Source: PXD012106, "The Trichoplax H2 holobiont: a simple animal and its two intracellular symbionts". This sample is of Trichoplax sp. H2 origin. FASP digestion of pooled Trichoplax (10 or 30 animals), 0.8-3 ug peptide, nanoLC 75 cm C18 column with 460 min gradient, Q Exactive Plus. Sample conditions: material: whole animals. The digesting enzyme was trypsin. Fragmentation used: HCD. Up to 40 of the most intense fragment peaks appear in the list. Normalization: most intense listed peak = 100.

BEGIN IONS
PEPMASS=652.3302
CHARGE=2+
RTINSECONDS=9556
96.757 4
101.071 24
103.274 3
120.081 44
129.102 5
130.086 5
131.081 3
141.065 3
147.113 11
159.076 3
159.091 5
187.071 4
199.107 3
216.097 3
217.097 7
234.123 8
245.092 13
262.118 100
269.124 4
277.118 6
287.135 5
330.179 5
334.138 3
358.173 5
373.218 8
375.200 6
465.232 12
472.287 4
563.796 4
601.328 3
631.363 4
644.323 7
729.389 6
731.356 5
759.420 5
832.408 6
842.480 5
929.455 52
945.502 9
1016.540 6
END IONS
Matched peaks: y_1 (147.113), y_6 (644.323), y_7 (731.356), y_8 (832.408), y_9 (929.455), y_9++ (465.232), b_2 (262.118), b_3 (375.200), y_1-H2O (129.102), y_1-NH3 (130.086), b_2-NH3 (245.092), b_3-NH3 (358.173), a_2 (234.123), int PT (199.107), Imm-F (120.081)
Sequence: FNIPTSPEEAAK (99%)
Mods: none
Theoretical neutral mass: 1302.6456 Da
Intensity explained: 68%
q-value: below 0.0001
Protein: SAP domain-containing protein (TRIADDRAFT_54088, B3RR28)
Residues: 132-143